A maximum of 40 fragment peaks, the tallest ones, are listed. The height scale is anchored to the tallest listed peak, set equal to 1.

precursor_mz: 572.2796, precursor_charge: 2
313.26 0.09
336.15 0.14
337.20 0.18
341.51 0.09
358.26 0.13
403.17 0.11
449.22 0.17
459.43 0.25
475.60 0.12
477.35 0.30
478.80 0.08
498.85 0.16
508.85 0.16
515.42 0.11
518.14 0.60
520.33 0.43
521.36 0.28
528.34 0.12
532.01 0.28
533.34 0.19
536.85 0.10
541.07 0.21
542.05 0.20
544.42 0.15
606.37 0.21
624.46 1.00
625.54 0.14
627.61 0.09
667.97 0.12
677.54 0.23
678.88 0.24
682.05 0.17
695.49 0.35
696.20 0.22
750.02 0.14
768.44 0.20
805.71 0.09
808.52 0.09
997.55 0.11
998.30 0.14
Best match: (fo)-C(cam)FLAFTQTK, probability 90%
Cleavages seen: 6 of 8
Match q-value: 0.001
Fragment matches: 336.15 (b2), 358.26 (y3-H2O), 449.22 (b3), 477.35 (y4), 520.33 (b4), 606.37 (y5-H2O), 624.46 (y5), 625.54 (y5 iso1), 695.49 (y6), 768.44 (b6), 808.52 (y7), 997.55 (b8)

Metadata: The sample derives from Homo sapiens. Sample details: material: blood plasma, immunodepleted of 14 abundant proteins. The protein sample was treated with trypsin for digestion. Precursors were fragmented using CID; instrument: LTQ Orbitrap Elite. Low-resolution MS/MS; allow 0.5 m/z on fragment masses.